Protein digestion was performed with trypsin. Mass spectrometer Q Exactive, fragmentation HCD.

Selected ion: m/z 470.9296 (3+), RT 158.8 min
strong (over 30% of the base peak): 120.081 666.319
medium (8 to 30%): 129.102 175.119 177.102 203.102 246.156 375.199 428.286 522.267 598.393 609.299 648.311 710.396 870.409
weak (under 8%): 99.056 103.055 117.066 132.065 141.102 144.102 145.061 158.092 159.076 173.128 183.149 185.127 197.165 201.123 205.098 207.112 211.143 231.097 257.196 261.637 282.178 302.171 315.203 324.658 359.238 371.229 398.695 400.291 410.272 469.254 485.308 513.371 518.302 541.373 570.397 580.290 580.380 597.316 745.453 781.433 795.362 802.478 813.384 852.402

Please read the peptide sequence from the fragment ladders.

With m/z 470.9296 and charge 3+, the precursor has a neutral mass of 1409.767 Da.

The y series is read from the C-terminus and starts from water plus a proton (19.018):
y1 175.119: +156.101 = R
y2 246.156: +71.037 = A
y3 375.199: +129.043 = E
y4 522.267: +147.068 = F
y5 609.299: +87.032 = S
y6 666.319: +57.020 = G
y7 813.384: +147.065 = F
y8 870.409: +57.025 = G
Remaining mass between the last y ion and MH+: 540.37 = an open gap

b ladder, starting at 1.007 for a proton, read from the N-terminus:
b(n) 541.373: +540.366 = an open gap
b(n) 598.393: +57.020 = G
b(n) 745.453: +147.060 = F
b(n) 802.478: +57.025 = G

Reading, N- to C-terminus: {540.366}GFGSFEAR (unresolved stretches are given as masses).

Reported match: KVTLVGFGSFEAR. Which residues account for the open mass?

540.366: KVTLV, 540.364 by calculation
Whole peptide: calculated 1409.767 Da, measured 1409.767.

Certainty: near certain, 98%
Peak identities: 117.066 -> internal GS-CO | 120.081 -> F immonium | 145.061 -> internal GS | 158.092 -> y(1)-NH3 | 173.128 -> internal VT-CO | 175.119 -> y(1) | 177.102 -> internal GF-CO | 201.123 -> internal VT | 205.098 -> internal GF | 211.143 -> b(2)-NH3 | 246.156 -> y(2) | 261.637 -> y(4)^2+ | 324.658 -> y(6)-H2O^2+ | 371.229 -> internal TLVG | 375.199 -> y(3) | 513.371 -> a(5) | 522.267 -> y(4) | 541.373 -> b(5) | 570.397 -> a(6) | 580.380 -> b(6)-H2O | 598.393 -> b(6) | 609.299 -> y(5) | 648.311 -> y(6)-H2O | 666.319 -> y(6) | 745.453 -> b(7) | 802.478 -> b(8) | 813.384 -> y(7) | 852.402 -> y(8)-H2O | 870.409 -> y(8)